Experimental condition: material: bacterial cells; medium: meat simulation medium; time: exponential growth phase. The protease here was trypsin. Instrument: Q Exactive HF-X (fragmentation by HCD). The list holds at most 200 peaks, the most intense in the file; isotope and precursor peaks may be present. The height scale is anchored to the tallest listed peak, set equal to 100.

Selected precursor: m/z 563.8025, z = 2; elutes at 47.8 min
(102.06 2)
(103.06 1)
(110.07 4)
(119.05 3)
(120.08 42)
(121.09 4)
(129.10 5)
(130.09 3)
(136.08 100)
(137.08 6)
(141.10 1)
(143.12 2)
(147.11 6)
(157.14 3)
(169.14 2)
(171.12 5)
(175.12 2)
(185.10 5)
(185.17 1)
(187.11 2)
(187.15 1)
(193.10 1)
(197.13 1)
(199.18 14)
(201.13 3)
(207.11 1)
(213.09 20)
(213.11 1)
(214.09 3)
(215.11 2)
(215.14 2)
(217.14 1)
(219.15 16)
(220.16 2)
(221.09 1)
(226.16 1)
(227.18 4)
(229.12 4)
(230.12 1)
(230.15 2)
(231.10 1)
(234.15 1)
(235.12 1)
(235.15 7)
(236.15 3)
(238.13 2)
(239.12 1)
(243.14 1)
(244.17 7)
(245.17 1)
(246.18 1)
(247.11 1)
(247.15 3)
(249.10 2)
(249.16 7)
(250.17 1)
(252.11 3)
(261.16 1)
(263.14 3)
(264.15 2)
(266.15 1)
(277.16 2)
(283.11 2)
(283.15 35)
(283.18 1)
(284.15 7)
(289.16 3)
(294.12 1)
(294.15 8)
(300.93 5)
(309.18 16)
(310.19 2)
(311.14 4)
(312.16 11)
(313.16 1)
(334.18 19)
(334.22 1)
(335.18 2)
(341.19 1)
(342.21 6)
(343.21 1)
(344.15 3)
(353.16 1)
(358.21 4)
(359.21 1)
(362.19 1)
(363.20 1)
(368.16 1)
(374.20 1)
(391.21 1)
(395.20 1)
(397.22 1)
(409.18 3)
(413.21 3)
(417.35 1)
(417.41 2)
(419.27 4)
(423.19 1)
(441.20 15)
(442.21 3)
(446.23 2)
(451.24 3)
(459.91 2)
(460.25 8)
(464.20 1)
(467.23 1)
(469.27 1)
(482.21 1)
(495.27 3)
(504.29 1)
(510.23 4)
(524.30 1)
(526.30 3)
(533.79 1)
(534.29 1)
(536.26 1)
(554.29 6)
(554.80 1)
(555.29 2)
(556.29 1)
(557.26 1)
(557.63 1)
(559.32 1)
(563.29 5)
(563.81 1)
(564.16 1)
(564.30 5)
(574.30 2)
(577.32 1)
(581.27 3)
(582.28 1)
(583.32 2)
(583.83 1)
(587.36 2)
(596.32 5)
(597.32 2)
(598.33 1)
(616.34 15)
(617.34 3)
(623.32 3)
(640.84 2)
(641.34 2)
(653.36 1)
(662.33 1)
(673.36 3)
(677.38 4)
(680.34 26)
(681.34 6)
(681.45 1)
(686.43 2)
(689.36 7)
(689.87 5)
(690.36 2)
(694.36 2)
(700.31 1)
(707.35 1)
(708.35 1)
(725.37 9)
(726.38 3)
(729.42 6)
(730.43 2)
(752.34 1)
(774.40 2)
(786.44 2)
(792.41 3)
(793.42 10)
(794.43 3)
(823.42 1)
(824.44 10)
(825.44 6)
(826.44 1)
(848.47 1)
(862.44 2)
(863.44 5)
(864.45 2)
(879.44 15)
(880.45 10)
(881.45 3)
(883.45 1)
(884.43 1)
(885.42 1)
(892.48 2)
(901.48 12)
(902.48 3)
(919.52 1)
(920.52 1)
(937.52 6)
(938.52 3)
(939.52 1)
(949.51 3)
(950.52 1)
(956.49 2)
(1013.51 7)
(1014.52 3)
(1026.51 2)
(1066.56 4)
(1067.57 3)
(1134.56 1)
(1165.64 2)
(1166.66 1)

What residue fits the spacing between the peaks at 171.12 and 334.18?
The observed gap, 163.06, agrees with the residue mass of tyrosine (Y), 163.06.

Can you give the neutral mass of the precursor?
That works out to 1125.590 Da: (m/z − 1.00728) × 2.

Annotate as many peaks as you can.
- y1+, 147.11
- y2+, 294.15
- y3+, 409.18
- y4+, 510.23
- y5+, 623.32
- y5++, 312.16
- y6+, 680.34
- y7+, 793.42
- y7++, 397.22
- y8+, 956.49
- y9+, 1013.51
- b2+, 171.12
- b3+, 334.18
- b5+, 504.29
- y1-H2O+, 129.10
- y1-NH3+, 130.09
- y2-CH4SO+, 230.15
- y4-CH4SO+, 446.23
- y5-CH4SO+, 559.32
- y6-CH4SO+, 616.34
- y6-H2O+, 662.33
- y7-CH4SO+, 729.42
- y9-CH4SO+, 949.51
- a2+, 143.12
- int. GYIG, 391.21
- immonium Y, 136.08
- immonium Y 13C, 137.08
- b3+ 13C, 335.18
- y6-CH4SO+ 13C, 617.34
- y6+ 13C, 681.34
- y7-CH4SO+ 13C, 730.43
- y7+ 13C, 794.43

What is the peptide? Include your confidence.
LGYIGLTDM[Oxidation]K
Chance of being right: 0.99

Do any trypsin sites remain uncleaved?
No site was missed.